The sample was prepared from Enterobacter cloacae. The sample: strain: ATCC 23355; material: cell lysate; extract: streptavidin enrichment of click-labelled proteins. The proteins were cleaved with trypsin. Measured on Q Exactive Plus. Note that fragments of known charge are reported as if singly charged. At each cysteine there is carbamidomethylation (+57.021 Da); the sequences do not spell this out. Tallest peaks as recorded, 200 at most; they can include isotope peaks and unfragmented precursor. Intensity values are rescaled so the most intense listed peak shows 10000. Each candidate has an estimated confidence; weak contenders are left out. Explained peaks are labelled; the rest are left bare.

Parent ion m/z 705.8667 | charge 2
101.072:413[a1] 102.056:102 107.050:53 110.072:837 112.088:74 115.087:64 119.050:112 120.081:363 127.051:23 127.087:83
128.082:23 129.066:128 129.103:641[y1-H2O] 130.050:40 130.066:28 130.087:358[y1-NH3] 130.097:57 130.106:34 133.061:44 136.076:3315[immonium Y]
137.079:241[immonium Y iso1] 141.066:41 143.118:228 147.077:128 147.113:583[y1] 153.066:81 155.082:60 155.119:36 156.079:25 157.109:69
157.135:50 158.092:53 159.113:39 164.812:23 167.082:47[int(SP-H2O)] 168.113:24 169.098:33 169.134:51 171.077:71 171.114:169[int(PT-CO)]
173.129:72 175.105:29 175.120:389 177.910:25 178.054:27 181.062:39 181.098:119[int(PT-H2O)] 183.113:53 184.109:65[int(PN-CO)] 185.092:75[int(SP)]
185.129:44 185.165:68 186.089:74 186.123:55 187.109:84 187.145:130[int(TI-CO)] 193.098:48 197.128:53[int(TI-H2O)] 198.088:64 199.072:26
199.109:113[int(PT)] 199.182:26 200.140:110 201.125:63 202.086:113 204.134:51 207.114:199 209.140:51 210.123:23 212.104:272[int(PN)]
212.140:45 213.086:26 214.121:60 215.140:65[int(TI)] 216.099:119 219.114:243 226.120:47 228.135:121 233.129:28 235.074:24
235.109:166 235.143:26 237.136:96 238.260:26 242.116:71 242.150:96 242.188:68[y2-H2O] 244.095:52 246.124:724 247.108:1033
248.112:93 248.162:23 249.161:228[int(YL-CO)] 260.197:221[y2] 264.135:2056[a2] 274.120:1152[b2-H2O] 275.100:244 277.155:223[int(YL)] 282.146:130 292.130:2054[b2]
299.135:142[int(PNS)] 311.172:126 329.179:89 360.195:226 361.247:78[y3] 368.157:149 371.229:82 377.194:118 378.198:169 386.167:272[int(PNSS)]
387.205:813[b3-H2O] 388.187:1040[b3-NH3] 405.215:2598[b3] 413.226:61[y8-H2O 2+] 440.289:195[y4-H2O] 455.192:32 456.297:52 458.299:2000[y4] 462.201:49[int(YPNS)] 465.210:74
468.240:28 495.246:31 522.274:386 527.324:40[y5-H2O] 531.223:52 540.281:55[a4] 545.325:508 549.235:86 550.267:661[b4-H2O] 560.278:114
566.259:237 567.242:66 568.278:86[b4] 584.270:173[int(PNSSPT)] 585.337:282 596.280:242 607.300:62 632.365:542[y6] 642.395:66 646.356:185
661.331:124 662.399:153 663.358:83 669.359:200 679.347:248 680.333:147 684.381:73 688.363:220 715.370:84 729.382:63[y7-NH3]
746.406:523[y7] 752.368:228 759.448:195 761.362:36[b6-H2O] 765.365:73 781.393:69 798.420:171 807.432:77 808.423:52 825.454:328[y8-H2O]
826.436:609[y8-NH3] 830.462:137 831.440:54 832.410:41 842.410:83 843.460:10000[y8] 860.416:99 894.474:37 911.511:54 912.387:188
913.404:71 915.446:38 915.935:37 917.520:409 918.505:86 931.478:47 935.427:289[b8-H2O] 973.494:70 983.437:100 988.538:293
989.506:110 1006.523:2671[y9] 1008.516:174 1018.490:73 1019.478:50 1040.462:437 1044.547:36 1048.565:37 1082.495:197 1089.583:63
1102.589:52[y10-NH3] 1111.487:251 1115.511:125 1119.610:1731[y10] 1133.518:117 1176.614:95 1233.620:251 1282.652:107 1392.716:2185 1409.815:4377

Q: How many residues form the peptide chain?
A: Its length is 12 residues.

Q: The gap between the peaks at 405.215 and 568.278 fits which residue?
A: The observed gap, 163.063, agrees with the residue mass of tyrosine (Y), 163.063.

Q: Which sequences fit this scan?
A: QYLYPNSSPTIK [very high]

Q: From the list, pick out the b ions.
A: b2, b3 and b4.

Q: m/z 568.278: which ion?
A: For m/z 568.278, the assignment is b4: the first 4 residues (QYLY), charge 1+.